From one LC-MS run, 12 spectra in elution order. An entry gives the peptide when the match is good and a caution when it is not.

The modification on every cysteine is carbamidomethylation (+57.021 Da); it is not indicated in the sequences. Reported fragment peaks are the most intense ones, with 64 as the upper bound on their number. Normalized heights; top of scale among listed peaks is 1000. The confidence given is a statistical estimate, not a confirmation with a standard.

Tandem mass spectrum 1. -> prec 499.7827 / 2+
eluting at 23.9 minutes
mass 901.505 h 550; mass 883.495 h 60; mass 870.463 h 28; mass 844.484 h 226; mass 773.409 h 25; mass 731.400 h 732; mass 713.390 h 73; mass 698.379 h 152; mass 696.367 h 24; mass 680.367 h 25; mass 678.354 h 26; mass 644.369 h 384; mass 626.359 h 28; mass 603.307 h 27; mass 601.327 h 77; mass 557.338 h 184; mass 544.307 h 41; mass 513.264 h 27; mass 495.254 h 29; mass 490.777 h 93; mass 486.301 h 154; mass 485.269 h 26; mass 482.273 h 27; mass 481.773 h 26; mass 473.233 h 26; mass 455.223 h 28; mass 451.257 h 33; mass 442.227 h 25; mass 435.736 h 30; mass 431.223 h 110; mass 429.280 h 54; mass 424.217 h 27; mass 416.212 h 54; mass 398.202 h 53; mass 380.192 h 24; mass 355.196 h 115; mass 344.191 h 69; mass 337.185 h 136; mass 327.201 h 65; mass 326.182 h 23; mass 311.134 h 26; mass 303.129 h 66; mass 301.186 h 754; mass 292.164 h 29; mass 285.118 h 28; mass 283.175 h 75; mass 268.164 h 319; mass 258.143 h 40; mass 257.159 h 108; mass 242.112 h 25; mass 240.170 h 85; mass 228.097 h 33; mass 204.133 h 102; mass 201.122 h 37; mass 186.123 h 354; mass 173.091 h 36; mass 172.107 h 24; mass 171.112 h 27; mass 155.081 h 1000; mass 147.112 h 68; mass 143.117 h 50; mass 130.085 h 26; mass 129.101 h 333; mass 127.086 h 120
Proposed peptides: {"PGLSSAGKPGK": "99%"}
Assignments:
ion	m/z
a2+	127.086
y1-H2O+	129.101
y1-NH3+	130.085
internal GL-CO	143.117
y1+	147.112
b2+	155.081
internal GL	171.112
y2-H2O+	186.123
internal LS	201.122
y2+	204.133
a3+	240.170
internal AGK	257.159
internal GLS	258.143
b3+	268.164
y3-H2O+	283.175
y3+	301.186
internal SSAG	303.129
a4+	327.201
b4-H2O+	337.185
internal SAGK	344.191
b4+	355.196
b5-H2O+	424.217
y4+	429.280
b5+	442.227
y10++	451.257
a6+	485.269
y5+	486.301
p-H2O++	490.777
b6-H2O+	495.254
b6+	513.264
y6+	557.338
y7-H2O+	626.359
y7+	644.369
b8-H2O+	680.367
b8+	698.379
y8-H2O+	713.390
y8+	731.400
y9+	844.484
y10-H2O+	883.495
y10+	901.505

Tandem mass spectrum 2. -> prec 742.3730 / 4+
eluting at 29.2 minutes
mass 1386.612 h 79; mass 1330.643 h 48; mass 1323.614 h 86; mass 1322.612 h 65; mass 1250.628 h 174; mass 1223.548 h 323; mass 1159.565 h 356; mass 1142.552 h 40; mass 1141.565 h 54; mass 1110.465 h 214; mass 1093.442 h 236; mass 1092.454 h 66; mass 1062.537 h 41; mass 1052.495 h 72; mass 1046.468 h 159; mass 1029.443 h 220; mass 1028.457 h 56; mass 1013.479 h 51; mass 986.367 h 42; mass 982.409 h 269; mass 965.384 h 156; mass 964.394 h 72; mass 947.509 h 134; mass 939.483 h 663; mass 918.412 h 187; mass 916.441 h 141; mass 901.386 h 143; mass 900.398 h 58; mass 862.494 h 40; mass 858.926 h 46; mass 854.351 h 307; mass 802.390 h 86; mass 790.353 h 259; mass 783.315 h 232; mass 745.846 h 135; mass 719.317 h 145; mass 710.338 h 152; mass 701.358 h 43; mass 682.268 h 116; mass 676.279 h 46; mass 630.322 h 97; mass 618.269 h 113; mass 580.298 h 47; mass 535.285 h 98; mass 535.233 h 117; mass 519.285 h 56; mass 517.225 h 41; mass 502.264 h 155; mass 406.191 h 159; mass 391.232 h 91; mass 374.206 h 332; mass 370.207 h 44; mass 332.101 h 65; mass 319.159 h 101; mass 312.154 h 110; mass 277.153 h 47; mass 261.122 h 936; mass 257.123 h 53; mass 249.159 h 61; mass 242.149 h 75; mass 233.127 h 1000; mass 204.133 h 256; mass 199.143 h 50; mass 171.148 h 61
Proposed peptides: {"VVIRPDSGDPVDIICGNPN[Deamidated]GKTEQEKK": "85%"}
Assignments:
ion	m/z
a2+	171.148
b2+	199.143
y10++	580.298
y13++	745.846
y14++	802.390
y15++	858.926
y16++	916.441
b9+	939.483
y8+	947.509
y9+	1062.537
y10-NH3+	1142.552
b12+	1250.628
y12+	1330.643

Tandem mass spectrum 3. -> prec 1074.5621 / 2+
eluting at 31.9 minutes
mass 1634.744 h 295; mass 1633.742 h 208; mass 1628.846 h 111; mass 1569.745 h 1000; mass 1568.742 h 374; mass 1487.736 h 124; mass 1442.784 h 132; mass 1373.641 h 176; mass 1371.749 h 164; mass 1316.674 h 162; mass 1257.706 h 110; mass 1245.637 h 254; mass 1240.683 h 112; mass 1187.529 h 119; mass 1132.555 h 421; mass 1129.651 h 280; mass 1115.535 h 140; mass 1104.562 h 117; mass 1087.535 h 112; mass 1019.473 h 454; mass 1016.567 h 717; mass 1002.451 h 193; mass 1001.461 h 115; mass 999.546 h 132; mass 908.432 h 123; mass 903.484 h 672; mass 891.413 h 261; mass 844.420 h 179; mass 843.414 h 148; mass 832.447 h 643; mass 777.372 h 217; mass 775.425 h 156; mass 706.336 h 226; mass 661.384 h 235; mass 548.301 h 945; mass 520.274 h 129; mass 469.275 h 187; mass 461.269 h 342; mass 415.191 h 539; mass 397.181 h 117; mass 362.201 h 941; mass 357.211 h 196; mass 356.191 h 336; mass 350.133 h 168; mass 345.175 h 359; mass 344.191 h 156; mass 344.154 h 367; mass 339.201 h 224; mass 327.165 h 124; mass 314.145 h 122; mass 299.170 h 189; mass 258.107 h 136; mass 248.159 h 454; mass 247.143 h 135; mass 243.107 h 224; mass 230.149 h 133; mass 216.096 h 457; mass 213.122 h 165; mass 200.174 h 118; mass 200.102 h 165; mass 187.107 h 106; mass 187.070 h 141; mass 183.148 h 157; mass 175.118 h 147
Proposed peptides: {"KVEYGEANQILAGNISVNTK": "99%"}
Assignments:
ion	m/z
internal GE	187.070
internal SV	187.107
a2+	200.174
internal NT	216.096
y2-H2O+	230.149
internal NQ	243.107
y2+	248.159
internal GEA	258.107
internal ANQ	314.145
b3-H2O+	339.201
y3-H2O+	344.191
y3-NH3+	345.175
internal EYG	350.133
internal NQI	356.191
b3+	357.211
y3+	362.201
y4+	461.269
internal NQIL	469.275
b4+	520.274
y5+	548.301
y6+	661.384
b6+	706.336
y7+	775.425
b7+	777.372
y8+	832.447
b8+	891.413
y9+	903.484
y10-NH3+	999.546
b9-H2O+	1001.461
b9-NH3+	1002.451
y10+	1016.567
b9+	1019.473
a10+	1104.562
b10-NH3+	1115.535
y11+	1129.651
b10+	1132.555
y12-NH3+	1240.683
b11+	1245.637
y12+	1257.706
b12+	1316.674
y13+	1371.749
y14+	1442.784
b14+	1487.736
y16+	1628.846

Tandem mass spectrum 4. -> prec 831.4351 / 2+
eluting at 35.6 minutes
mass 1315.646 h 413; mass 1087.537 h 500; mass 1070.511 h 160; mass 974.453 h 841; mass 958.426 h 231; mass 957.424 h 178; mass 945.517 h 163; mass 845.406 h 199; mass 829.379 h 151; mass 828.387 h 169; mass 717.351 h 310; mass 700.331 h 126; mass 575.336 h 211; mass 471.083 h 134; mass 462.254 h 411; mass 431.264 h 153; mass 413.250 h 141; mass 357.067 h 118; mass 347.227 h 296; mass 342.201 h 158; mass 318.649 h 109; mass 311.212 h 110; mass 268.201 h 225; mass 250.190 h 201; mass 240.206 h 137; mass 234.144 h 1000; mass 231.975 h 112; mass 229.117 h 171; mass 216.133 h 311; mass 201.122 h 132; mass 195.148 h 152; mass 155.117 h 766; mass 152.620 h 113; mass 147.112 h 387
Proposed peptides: {"[Delta:H(2)C(2)]-KLYNGDQELIDISK": "90%"}
Assignments:
ion	m/z
y1+	147.112
b1+	155.117
internal IS	201.122
y2-H2O+	216.133
internal ID	229.117
y2+	234.144
a2+	240.206
b2-H2O+	250.190
b2+	268.201
internal LID	342.201
y3+	347.227
b3-H2O+	413.250
b3+	431.264
y4+	462.254
y5+	575.336
b6-NH3+	700.331
b6+	717.351
b7-NH3+	828.387
b7+	845.406
y8+	945.517
b8-NH3+	957.424
b8+	974.453
b9-NH3+	1070.511
b9+	1087.537
b11+	1315.646

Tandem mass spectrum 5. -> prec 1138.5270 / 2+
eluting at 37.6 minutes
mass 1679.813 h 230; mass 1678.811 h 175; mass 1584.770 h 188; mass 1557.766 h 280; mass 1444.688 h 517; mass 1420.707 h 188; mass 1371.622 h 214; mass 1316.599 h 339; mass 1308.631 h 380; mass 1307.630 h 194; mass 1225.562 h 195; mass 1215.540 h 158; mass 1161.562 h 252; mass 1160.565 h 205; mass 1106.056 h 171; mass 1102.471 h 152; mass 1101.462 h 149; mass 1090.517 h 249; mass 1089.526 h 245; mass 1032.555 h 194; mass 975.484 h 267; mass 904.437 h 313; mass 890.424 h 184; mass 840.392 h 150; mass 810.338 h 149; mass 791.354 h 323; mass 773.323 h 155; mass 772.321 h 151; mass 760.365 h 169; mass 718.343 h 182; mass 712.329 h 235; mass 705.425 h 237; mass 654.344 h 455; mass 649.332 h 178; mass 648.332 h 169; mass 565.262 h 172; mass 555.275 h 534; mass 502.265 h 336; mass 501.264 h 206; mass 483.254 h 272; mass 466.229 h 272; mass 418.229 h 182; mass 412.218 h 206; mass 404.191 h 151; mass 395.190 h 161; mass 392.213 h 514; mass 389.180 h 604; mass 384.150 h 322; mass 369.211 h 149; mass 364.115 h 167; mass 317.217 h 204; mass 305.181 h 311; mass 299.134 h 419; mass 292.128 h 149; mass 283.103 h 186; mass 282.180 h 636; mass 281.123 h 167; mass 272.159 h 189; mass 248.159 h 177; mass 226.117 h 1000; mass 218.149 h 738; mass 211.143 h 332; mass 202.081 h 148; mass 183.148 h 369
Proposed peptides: {"EGNTPQYLFANAQQFM[Oxidation]AEAK isolated at M+2": "85%"}
Assignments:
ion	m/z
y2+	218.149
b3-H2O+	283.103
b4-H2O+	384.150
y4+	418.229
y5-CH4SO+	501.264
y5-CH4SO+ 13C	502.265
y5+	565.262
y6-CH4SO+	648.332
y6-CH4SO+ 13C	649.332
y6+	712.329
b7-H2O+	772.321
b7-H2O+ 13C	773.323
y7+	840.392
y9-CH4SO+	975.484
y10-CH4SO+	1089.526
y11-CH4SO+	1160.565
y11-CH4SO+ 13C	1161.562
y12-CH4SO+	1307.630
y12-CH4SO+ 13C	1308.631
y12+	1371.622
y13-CH4SO+	1420.707

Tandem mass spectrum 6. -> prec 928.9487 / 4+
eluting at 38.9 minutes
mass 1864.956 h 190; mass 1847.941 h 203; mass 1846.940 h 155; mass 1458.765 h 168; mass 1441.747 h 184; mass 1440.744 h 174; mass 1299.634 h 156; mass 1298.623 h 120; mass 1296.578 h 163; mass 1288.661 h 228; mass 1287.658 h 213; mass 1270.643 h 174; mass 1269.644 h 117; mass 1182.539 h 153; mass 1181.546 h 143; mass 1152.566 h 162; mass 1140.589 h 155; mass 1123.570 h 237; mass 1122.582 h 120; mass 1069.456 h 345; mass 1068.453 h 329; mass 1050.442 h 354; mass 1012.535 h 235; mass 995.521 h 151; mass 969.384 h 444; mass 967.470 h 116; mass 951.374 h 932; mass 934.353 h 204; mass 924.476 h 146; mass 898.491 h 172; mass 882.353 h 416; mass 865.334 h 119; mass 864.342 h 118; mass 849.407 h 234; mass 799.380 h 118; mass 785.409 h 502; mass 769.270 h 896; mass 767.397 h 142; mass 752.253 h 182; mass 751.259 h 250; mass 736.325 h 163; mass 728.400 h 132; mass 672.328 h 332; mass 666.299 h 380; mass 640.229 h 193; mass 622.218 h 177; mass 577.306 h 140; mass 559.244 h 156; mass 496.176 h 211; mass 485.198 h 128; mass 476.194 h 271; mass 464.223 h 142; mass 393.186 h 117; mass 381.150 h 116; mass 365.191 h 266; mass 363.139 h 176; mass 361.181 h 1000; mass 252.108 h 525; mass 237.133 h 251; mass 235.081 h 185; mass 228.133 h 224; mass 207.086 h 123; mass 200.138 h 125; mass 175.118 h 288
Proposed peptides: {"HNEDGSELSVLN[Deamidated]LGPTHPATHGIFQNILLMDGER": "80%", "HNEDGSELSVLNLGPTHPATHGIFQN[Deamidated]ILLMDGER": "5%"}
Assignments, assuming the first:
ion	m/z
y1+	175.118
internal NI-CO	200.138
internal NI	228.133
b2-NH3+	235.081
b2+	252.108
y3+	361.181
b3-H2O+	363.139
b3+	381.150
internal GPTH	393.186
internal PATHG	464.223
b9-H2O++	476.194
b9++	485.198
b4+	496.176
internal PATHGI	577.306
b6-H2O+	622.218
b6+	640.229
b7-H2O+	751.259
b7+	769.270
b8-H2O+	864.342
b8-NH3+	865.334
b8+	882.353
b9-H2O+	951.374
b9+	969.384
b10-H2O+	1050.442
b10+	1068.453
b10+ 13C	1069.456
y21++	1152.566
b11+	1181.546
b11+ 13C	1182.539

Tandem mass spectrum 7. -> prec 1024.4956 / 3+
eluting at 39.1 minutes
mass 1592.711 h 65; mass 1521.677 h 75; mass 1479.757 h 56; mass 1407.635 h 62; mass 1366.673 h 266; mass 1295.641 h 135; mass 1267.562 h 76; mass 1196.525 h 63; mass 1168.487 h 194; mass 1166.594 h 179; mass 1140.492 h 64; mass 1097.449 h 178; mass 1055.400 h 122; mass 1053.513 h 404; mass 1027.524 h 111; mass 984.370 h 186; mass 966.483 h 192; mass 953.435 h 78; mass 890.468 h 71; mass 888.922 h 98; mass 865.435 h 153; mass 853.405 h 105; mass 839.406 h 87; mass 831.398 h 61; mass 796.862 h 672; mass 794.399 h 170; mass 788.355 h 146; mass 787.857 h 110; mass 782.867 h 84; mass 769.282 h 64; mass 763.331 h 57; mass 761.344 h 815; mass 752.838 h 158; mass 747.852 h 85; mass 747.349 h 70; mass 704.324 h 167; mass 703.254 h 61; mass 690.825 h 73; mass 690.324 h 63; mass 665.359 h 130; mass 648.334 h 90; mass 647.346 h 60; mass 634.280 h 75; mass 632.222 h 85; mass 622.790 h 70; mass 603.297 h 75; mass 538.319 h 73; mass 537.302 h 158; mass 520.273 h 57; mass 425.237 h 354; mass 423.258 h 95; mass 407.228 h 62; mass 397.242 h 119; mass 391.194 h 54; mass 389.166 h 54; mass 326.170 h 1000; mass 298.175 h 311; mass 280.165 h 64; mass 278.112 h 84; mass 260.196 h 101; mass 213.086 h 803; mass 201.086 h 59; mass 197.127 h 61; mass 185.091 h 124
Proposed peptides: {"[Delta:H(2)C(2)]-EGLVLTNHHCGYNAIAELSTAEQNYLK": "90%"}
Assignments:
ion	m/z
a2+	185.091
internal AE	201.086
b2+	213.086
y2+	260.196
internal YN	278.112
a3+	298.175
b3+	326.170
internal NHH	389.166
internal NYL	391.194
a4+	397.242
b4-H2O+	407.228
y3+	423.258
b4+	425.237
y4-NH3+	520.273
y4+	537.302
b5+	538.319
b11++	622.790
y5+	665.359
b12++	704.324
b13-NH3++	752.838
b13++	761.344
b14-H2O++	787.857
b14-NH3++	788.355
y6+	794.399
b14++	796.862
b15++	853.405
y7+	865.435
b16++	888.922
b8+	890.468
b17++	953.435
y8+	966.483
b9+	1027.524
y9+	1053.513
y10+	1166.594
y11+	1295.641
y12+	1366.673
b12+	1407.635
y13+	1479.757
b13+	1521.677
b14+	1592.711

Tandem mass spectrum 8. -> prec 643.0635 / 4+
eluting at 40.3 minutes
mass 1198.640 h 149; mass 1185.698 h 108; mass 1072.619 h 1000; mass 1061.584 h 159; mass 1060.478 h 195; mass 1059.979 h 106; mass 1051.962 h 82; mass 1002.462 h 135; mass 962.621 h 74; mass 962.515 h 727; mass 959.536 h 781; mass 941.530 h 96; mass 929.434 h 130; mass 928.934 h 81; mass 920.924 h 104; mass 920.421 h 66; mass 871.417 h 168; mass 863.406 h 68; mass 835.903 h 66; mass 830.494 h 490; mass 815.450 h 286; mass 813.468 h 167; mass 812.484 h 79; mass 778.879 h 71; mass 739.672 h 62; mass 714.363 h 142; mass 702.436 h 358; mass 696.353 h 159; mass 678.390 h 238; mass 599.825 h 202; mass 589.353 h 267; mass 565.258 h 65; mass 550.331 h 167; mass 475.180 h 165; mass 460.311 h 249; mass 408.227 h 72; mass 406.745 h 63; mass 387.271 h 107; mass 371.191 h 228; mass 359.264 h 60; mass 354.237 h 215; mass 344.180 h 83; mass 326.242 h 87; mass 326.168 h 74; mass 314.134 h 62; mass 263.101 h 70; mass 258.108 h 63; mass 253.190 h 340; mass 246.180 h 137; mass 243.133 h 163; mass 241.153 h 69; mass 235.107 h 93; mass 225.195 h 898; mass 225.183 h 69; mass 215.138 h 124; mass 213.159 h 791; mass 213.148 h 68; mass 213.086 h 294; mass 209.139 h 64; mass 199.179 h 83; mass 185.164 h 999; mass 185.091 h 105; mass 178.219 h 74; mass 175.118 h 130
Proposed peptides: {"[Delta:H(2)C(2)]-IITPDFDANENDHVFHQYVLR": "75%"}
Assignments:
ion	m/z
y1+	175.118
a2+	225.195
b2+	253.190
internal TPD	314.134
a3+	326.242
b3+	354.237
y3+	387.271
y6++	408.227
internal PDFD	475.180
y4+	550.331
y9++	599.825
y5+	678.390
y11++	714.363
y12++	778.879
y6+	815.450
y13++	835.903
y14++	871.417
y15-NH3++	920.421
y15-NH3++ 13C	920.924
y15++	928.934
y15++ 13C	929.434
y7+	962.515
y16++	1002.462
y17++	1059.979
y17++ 13C	1060.478
y8+	1061.584
y9+	1198.640

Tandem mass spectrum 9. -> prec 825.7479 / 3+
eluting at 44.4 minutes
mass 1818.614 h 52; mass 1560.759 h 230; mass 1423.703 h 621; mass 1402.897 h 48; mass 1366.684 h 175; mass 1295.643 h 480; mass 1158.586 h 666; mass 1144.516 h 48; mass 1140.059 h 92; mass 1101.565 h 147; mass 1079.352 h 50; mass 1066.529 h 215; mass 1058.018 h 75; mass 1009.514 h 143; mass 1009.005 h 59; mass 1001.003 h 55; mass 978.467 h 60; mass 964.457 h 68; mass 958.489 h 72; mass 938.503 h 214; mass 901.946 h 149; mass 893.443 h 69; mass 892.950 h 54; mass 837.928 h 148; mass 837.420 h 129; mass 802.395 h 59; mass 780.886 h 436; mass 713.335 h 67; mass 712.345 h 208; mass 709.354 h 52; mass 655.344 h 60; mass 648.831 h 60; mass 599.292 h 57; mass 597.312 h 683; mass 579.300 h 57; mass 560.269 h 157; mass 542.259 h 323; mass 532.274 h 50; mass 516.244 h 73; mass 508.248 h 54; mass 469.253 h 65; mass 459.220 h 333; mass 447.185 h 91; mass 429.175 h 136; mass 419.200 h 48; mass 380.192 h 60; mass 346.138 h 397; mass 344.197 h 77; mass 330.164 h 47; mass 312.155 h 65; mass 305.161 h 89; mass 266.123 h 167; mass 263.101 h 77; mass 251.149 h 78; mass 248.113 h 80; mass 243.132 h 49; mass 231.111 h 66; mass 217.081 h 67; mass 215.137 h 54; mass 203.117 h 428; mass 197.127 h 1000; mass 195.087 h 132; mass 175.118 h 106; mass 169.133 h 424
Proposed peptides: {"[Delta:H(2)C(2)]-LGFDTIEIHGAHGYLIDQFFR": "90%"}
Assignments:
ion	m/z
a2+	169.133
y1+	175.118
internal HG	195.087
b2+	197.127
internal TI	215.137
internal DT	217.081
internal IE	243.132
internal IH	251.149
internal FD	263.101
internal HGA	266.123
y2-NH3+	305.161
internal DTI-H2O	312.155
internal DTI	330.164
b3+	344.197
internal EIH	380.192
b4+	459.220
y3+	469.253
a5+	532.274
b5-H2O+	542.259
b5+	560.269
y4-H2O+	579.300
y4+	597.312
b6-H2O+	655.344
y5+	712.345
y13++	780.886
b7+	802.395
y14++	837.420
y14++ 13C	837.928
y15-H2O++	892.950
y15-NH3++	893.443
y15++	901.946
y7+	938.503
y16++	958.489
y17++	1009.005
y18-NH3++	1058.018
y18++	1066.529
y8+	1101.565
y19++	1140.059
y9+	1158.586
y10+	1295.643
y11+	1366.684
y12+	1423.703
y13+	1560.759

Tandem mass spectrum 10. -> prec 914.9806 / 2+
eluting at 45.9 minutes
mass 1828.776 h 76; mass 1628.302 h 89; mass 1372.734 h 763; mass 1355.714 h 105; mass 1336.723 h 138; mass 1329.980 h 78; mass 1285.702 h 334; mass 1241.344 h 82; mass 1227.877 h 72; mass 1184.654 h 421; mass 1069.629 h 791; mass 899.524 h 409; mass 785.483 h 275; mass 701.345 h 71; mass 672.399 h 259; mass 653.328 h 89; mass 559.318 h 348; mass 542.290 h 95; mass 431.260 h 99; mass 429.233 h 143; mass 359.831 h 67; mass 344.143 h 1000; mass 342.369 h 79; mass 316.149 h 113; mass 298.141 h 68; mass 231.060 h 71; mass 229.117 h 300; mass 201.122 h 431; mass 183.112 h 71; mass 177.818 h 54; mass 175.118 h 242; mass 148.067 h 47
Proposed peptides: {"LDDISTDGLNLIQE[Methyl]IR": "90%"}
Assignments:
ion	m/z
y1+	175.118
a2+	201.122
b2+	229.117
internal DD	231.060
a3+	316.149
b3+	344.143
y3+	431.260
y4-NH3+	542.290
y4+	559.318
y5+	672.399
y6+	785.483
y7+	899.524
y9+	1069.629
y10+	1184.654
y11+	1285.702
y12-NH3+	1355.714
y12+	1372.734

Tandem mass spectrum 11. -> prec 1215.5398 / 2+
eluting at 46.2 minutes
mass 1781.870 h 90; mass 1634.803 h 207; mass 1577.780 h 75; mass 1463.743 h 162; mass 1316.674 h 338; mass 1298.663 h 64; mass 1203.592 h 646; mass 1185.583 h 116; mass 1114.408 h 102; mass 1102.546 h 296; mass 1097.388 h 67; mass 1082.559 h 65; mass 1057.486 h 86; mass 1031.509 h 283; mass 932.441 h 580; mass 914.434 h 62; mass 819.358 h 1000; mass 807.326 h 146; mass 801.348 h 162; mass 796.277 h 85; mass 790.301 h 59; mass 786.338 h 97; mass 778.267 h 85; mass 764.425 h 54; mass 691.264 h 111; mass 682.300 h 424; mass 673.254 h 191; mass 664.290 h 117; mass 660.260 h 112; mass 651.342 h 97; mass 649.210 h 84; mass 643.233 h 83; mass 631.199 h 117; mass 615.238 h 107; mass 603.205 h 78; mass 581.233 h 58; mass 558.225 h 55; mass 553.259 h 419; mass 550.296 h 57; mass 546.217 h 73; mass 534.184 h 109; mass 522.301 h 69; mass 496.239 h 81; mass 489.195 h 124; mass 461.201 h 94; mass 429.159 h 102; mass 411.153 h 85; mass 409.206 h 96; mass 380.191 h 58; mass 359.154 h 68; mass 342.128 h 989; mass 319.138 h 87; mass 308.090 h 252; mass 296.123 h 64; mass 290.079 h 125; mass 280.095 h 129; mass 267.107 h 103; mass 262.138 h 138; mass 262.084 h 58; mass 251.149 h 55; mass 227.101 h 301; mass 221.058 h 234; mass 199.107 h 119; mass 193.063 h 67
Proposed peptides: {"M[Dioxidation]GSPEDFGNFITAVIHEGSFDK": "90%"}
Assignments:
ion	m/z
a2+	193.063
internal PE-CO	199.107
b2+	221.058
internal PE	227.101
internal IH	251.149
y2+	262.138
internal HE	267.107
a3+	280.095
b3-H2O+	290.079
b3+	308.090
internal FGN	319.138
internal PED	342.128
internal IHE	380.191
y3+	409.206
internal SPED	429.159
internal PEDF	489.195
y4+	496.239
b5+	534.184
internal PEDFG	546.217
y5+	553.259
b6-H2O+	631.199
b6+	649.210
internal PEDFGN	660.260
y6-H2O+	664.290
y6+	682.300
b7-H2O+	778.267
b7+	796.277
y7-H2O+	801.348
y7+	819.358
y8-H2O+	914.434
y8+	932.441
y9+	1031.509
b10-NH3+	1097.388
y10+	1102.546
b10+	1114.408
y11-H2O+	1185.583
y11+	1203.592
y12-H2O+	1298.663
y12+	1316.674
y13+	1463.743
y14+	1577.780
y15+	1634.803
y16+	1781.870

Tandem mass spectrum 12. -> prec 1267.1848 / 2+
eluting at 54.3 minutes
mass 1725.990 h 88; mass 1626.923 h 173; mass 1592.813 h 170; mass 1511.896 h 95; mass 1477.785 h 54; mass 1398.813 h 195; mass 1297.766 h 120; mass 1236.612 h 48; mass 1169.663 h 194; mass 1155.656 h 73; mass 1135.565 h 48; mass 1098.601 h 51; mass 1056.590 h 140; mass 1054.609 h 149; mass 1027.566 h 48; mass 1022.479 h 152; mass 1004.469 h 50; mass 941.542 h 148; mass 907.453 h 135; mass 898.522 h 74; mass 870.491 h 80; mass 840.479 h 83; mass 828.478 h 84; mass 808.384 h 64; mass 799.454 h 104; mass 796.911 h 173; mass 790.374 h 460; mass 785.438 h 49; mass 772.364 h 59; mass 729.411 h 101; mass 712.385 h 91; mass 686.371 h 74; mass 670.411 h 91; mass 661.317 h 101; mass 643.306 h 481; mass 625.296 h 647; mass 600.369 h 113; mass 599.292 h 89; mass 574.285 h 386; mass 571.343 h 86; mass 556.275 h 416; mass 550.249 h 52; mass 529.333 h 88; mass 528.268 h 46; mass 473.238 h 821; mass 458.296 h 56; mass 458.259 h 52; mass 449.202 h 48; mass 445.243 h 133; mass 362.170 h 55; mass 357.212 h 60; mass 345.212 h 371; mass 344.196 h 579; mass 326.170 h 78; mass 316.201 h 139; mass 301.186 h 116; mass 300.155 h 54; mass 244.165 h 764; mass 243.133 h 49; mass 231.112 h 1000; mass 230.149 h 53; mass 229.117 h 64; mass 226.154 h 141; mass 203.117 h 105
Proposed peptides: {"[Delta:H(2)C(2)]-FGIETSFVDITKLDIVEAAITPK": "90%"}
Assignments:
ion	m/z
a2+	203.117
y2-H2O+	226.154
internal DI	229.117
internal TK	230.149
b2+	231.112
internal IE	243.133
y2+	244.165
internal GIE	300.155
a3+	316.201
b3+	344.196
y3+	345.212
internal KLD	357.212
internal FVD	362.170
a4+	445.243
internal SFVD	449.202
internal DITK	458.259
y4+	458.296
b4+	473.238
y5+	529.333
b5-H2O+	556.275
b5+	574.285
y6+	600.369
b6-H2O+	643.306
b6+	661.317
y7-NH3+	712.385
y7+	729.411
b7-H2O+	790.374
b14++	796.911
b7+	808.384
y8+	828.478
b8+	907.453
b9-H2O+	1004.469
b9+	1022.479
y10+	1056.590
b10+	1135.565
y11+	1169.663
b11+	1236.612
y12+	1297.766
y13+	1398.813
b13+	1477.785
y14+	1511.896
b14+	1592.813
y15+	1626.923
y16+	1725.990

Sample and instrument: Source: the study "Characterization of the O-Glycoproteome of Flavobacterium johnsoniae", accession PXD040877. The sample under study is from Flavobacterium johnsoniae UW101. Protein digestion was performed with trypsin. Mass spectrometer used: Orbitrap Fusion Lumos.